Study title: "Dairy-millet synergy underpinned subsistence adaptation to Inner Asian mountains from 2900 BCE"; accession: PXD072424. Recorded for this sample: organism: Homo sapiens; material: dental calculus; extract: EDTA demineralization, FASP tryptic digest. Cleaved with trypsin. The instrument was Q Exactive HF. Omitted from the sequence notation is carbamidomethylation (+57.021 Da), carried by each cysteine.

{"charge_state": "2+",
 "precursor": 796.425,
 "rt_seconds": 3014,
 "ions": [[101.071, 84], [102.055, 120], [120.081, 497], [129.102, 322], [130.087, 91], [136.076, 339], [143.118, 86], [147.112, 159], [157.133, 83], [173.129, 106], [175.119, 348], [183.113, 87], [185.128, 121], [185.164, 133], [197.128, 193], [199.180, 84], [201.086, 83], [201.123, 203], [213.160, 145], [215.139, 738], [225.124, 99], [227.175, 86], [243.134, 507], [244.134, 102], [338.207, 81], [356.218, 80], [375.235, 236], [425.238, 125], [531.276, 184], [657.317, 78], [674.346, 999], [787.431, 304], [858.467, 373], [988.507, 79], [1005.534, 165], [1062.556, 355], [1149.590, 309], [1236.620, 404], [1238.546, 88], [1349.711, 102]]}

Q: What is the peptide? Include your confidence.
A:
1. EILSSGFALPSDLSR: 0.99

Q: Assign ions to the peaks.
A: 102.055 a1; 120.081 imm(F); 157.133 int. AL-CO; 173.129 int. LS-CO; 175.119 y1; 183.113 int. LS-H2O; 185.128 int. AL; 199.180 int. IL-CO; 201.123 int. LS; 215.139 a2; 225.124 b2-H2O; 227.175 int. IL; 243.134 b2; 338.207 b3-H2O; 356.218 b3; 375.235 y3; 425.238 b4-H2O; 657.317 y6-NH3; 674.346 y6; 787.431 y7; 858.467 y8; 988.507 y9-NH3; 1005.534 y9; 1062.556 y10; 1149.590 y11; 1236.620 y12; 1349.711 y13

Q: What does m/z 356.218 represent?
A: At m/z 356.218: b3, corresponding to the first 3 residues (EIL), charge 1+.

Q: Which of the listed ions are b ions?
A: b2 and b3.

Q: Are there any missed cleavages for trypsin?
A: No site was missed.

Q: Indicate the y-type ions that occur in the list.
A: y1, y3, y6, y7, y8, y9, y10, y11, y12 and y13.